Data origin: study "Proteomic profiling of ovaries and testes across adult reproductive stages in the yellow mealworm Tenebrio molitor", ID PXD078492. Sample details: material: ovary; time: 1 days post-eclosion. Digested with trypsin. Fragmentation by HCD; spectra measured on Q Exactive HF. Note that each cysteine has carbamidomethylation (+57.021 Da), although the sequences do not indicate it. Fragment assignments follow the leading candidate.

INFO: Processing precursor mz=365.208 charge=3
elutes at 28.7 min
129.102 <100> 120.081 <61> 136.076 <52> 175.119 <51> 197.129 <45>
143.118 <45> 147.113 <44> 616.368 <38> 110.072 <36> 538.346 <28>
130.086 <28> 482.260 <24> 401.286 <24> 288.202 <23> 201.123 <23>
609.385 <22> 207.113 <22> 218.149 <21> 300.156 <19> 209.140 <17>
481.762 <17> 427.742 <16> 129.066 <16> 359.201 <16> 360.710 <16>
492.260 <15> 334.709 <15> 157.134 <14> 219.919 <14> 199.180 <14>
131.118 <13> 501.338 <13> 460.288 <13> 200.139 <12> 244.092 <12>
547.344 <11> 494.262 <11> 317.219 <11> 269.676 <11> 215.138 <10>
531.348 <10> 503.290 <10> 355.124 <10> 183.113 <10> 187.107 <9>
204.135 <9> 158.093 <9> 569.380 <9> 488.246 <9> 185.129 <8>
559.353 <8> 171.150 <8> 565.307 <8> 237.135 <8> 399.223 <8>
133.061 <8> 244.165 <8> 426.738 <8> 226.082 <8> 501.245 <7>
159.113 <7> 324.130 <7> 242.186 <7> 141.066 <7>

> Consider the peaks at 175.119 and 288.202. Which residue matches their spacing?
Subtraction gives 113.083, which matches the residue mass of leucine or isoleucine (L/I) (113.084).

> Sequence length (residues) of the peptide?
Residue count: 9.

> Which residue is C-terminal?
R = arginine.

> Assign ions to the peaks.
110.072  imm H
158.093  y1-NH3
175.119  y1
269.676  y4^2
288.202  y2
359.201  p-H2O^3
360.710  y6-NH3^2
401.286  y3
426.738  y7^2
481.762  y8-H2O^2
482.260  y8-NH3^2
538.346  y4
609.385  y5

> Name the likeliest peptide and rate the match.
LQDQAHLLR - 99%

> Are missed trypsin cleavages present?
Missed sites: 0.

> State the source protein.
Aminomethyltransferase, mitochondrial (GEV33_012734, A0A8J6L389), residues 447 to 455.